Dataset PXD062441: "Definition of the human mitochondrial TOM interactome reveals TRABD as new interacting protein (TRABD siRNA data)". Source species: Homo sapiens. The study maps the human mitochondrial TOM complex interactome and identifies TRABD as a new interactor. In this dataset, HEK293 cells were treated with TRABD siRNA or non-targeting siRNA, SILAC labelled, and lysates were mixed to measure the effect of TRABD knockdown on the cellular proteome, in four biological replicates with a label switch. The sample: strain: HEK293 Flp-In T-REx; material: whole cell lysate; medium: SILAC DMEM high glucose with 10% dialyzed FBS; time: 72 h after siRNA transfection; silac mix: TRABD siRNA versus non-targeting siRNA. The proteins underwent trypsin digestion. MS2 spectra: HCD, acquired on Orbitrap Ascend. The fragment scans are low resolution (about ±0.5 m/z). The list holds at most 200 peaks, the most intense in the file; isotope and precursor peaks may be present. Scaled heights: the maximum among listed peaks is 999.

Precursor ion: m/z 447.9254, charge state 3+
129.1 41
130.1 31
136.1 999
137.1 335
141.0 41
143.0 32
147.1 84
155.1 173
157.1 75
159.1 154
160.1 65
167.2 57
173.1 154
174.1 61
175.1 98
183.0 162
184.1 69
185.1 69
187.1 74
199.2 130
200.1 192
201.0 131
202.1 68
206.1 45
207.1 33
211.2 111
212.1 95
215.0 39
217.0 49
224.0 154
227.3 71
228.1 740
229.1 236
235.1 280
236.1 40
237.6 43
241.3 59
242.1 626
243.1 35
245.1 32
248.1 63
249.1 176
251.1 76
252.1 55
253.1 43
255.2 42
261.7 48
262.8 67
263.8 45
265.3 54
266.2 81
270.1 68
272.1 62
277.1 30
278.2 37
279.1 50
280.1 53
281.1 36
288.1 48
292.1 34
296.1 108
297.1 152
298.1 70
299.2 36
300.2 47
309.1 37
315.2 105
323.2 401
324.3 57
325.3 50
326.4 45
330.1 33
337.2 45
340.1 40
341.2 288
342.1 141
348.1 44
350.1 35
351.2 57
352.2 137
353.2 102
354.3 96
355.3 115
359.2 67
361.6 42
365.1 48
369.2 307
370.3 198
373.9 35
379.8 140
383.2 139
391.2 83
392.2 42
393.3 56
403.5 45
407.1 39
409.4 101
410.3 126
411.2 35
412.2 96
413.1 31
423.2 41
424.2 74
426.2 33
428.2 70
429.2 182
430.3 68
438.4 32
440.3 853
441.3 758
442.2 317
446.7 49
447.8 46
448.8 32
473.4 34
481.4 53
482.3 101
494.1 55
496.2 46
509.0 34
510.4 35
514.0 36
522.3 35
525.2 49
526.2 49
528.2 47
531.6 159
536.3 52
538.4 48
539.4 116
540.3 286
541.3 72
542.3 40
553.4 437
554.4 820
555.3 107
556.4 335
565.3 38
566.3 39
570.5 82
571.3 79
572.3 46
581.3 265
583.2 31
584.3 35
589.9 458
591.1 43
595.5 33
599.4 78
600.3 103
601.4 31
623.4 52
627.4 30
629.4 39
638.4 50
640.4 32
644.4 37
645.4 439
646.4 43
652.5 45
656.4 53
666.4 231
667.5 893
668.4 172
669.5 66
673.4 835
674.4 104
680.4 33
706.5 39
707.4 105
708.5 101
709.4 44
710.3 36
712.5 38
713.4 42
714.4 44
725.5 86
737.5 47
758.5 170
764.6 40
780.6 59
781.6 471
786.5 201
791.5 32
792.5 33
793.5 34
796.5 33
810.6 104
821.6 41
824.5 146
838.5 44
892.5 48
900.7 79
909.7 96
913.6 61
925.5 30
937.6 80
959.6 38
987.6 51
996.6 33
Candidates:
#1 YVR(+10)PFLNSISK(+8) (confidence 0.99)
Mods: a heavy SILAC label on R3 and a heavy SILAC label on K11
Calculated monoisotopic mass: 1340.7571 Da
Share of listed intensity explained: 21%
Backbone bonds with an ion: 8 of 10
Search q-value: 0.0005
Protein match: 26S proteasome non-ATPase regulatory subunit 11 (PSMD11, O00231)
Organism: Homo sapiens
Precursor neutral mass: 1340.754 Da
Identified fragments:
155.1	y1
242.1	y2
355.3	y3
556.4	y5
913.6	y8
540.3	y9^2+
589.9	y10^2+
429.2	b3
673.4	b5
786.5	b6
987.6	b8
412.2	b3-NH3
235.1	a2
136.1	Y immonium
413.1	b3-NH3 isotope
430.3	b3 isotope
674.4	b5 isotope